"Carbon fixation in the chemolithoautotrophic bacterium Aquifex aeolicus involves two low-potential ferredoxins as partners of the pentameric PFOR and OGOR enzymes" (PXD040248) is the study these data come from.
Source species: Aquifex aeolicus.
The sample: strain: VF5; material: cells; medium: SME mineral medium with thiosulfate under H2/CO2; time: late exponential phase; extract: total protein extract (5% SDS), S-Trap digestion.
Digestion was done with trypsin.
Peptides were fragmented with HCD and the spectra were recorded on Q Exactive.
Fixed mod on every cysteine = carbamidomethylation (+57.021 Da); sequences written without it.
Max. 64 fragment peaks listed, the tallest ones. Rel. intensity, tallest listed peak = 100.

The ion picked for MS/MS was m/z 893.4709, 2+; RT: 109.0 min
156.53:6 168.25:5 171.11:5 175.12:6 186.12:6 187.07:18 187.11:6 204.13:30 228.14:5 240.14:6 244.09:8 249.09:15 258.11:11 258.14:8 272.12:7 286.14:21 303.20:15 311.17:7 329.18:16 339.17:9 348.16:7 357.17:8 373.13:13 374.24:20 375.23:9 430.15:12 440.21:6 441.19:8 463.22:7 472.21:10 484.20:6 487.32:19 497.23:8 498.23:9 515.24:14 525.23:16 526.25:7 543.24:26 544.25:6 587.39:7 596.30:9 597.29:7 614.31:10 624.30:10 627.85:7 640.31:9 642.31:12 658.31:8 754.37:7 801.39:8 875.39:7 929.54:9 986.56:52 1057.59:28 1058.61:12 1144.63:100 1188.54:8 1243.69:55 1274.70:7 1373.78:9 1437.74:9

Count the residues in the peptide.
20 residues in total.

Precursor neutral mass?
Computed: 1784.927 Da. Method: (m/z − 1.00728) × 2.

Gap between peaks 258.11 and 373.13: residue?
The interval measures 115.02 and matches aspartate (D), residue mass 115.03.

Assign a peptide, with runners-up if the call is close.
GEADGLVSAGNTGAVLAVGK [very strong]

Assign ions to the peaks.
204.13 = y2 | 303.20 = y3 | 374.24 = y4 | 487.32 = y5 | 929.54 = y10 | 986.56 = y11 | 1144.63 = y13 | 1243.69 = y14 | 187.07 = b2 | 258.11 = b3 | 373.13 = b4 | 430.15 = b5 | 543.24 = b6 | 642.31 = b7 | 186.12 = y2-H2O | 187.11 = y2-NH3 | 525.23 = b6-H2O | 624.30 = b7-H2O | 515.24 = a6 | 614.31 = a7 | 171.11 = int GL | 228.14 = int GAV | 240.14 = int VSA-H2O | 244.09 = int ADG | 258.14 = int VSA | 286.14 = int DGL | 329.18 = int TGAV | 357.17 = int ADGL

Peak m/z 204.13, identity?
mz=204.13; ion=y2; description=the last 2 residues (GK), charge 1+

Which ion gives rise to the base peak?
That peak, m/z 1144.63, is y13: the last 13 residues (SAGNTGAVLAVGK), charge 1+.

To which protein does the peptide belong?
Phosphate acyltransferase (plsX, O67186), residues 93 to 112.

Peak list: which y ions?
y2, y3, y4, y5, y10, y11, y13 and y14.